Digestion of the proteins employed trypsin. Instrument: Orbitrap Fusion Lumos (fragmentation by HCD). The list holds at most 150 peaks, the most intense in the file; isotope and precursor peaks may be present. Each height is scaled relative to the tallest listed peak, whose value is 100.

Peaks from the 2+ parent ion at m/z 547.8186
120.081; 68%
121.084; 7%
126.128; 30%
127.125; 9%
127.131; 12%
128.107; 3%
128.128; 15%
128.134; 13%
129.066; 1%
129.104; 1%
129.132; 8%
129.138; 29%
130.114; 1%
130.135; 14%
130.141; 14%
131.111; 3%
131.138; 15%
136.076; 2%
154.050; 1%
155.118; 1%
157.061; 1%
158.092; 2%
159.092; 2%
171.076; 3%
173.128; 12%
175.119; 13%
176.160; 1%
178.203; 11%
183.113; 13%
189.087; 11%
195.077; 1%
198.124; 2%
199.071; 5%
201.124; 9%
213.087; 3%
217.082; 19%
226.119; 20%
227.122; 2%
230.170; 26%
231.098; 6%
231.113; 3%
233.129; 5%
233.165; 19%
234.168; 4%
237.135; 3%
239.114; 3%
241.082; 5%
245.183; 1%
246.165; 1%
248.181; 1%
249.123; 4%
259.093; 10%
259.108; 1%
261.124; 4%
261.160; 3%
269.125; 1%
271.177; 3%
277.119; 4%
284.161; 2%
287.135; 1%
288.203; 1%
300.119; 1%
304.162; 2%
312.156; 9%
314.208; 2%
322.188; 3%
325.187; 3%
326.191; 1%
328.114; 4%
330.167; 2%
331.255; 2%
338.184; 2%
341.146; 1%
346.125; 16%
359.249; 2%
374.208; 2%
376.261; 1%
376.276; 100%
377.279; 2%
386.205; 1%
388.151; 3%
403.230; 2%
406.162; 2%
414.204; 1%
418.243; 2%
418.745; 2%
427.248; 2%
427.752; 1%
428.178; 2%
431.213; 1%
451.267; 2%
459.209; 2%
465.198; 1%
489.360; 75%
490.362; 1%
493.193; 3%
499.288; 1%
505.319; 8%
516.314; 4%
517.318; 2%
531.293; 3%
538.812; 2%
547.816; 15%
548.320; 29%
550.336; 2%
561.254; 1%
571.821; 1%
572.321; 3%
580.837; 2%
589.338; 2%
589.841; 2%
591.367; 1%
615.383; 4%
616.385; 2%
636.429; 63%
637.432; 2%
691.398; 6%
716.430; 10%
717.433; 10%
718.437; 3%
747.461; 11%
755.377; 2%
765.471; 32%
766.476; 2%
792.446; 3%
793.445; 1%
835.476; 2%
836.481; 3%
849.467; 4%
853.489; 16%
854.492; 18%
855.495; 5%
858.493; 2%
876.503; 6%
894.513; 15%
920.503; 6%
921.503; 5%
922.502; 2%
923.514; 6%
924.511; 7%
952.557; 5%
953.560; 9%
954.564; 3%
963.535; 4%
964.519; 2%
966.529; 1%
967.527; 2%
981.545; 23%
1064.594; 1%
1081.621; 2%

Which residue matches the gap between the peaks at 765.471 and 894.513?
The interval measures 129.042 and matches glutamate (E), residue mass 129.043.

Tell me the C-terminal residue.
Lysine [K].

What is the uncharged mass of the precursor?
The value is 1093.623 Da, the product of (m/z − 1.00728) and 2.

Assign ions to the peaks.
376.276  y1
489.360  y2
636.429  y3
765.471  y4
894.513  y5
981.545  y6
201.124  b2
330.167  b3
459.209  b4
359.249  y1-17
747.461  y4-18
876.503  y5-18
963.535  y6-18
964.519  y6-17
183.113  b2-18
312.156  b3-18
173.128  a2
431.213  a4
538.812  p-18(2+)
547.816  p(2+)
189.087  internal-SE-28
199.071  internal-SE-18
217.082  internal-SE
231.098  internal-EE-28
233.165  internal-FL-28
241.082  internal-EE-18
249.123  internal-EF-28
259.093  internal-EE
259.108  internal-EF-18
261.160  internal-FL
277.119  internal-EF
328.114  internal-SEE-18
346.125  internal-SEE
388.151  internal-EEF-18
406.162  internal-EEF
493.193  internal-SEEF
120.081  immonium F
230.170  intact tag
126.128  reporter
127.125  reporter
127.131  reporter
128.128  reporter
128.134  reporter
129.132  reporter
129.138  reporter
130.135  reporter
130.141  reporter
131.138  reporter
121.084  immonium F isotope
234.168  internal-FL-28 isotope
377.279  y1 isotope
490.362  y2 isotope
637.432  y3 isotope
766.476  y4 isotope

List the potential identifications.
ISEEFLK(tmt)
Confidence: firm, 99%

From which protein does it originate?
Cationic amino acid transporter 2 (Slc7a2, P18581), residues 220 to 226 (not unique: other genes encoding it, 1).

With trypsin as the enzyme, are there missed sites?
None were missed.